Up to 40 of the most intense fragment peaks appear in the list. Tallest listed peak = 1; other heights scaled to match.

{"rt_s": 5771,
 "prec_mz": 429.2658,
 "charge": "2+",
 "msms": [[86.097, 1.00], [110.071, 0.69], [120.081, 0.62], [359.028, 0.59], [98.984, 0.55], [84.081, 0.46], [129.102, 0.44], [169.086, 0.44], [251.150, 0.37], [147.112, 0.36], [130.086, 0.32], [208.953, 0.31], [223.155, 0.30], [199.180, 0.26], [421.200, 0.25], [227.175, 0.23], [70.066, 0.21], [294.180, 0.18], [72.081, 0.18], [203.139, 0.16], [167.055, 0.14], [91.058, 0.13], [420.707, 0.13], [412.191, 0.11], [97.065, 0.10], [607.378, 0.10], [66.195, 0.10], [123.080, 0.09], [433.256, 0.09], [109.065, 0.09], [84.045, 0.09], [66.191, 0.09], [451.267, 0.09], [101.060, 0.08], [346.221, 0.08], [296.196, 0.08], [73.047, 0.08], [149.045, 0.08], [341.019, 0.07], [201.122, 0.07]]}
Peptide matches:
1) HLLSLFK: 95%
PTMs: none; Theoretical neutral mass: 856.5171 Da; Precursor error: -0.0 ppm; Bonds covered: 4 of 6; Protein's organism: Mus musculus; Order not shown by the fragments: H1-L2, L3-S4
Identified fragments: 84.081 imm(K-NH3), 86.097 imm(L/I), 110.071 imm(H), 120.081 imm(F), 129.102 y1-H2O+, 130.086 y1-NH3+, 147.112 y1+, 199.180 int LL-CO, 201.122 int LS, 223.155 a2+, 227.175 int LL, 251.150 b2+, 294.180 y2+, 346.221 b3-H2O+, 433.256 b4-H2O+, 451.267 b4+, 607.378 y5+

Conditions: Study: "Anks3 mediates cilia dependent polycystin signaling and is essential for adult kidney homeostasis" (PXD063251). Source organism: Mus musculus. Sample conditions: strain: Pkd1 flox/flox; Pax8rtTA; TetOCre; material: primary kidney cell culture; extract: anti-Anks3 immunoprecipitate, 75 kDa gel band. Peptides were generated by digestion with trypsin. Spectra were acquired on Q Exactive Plus.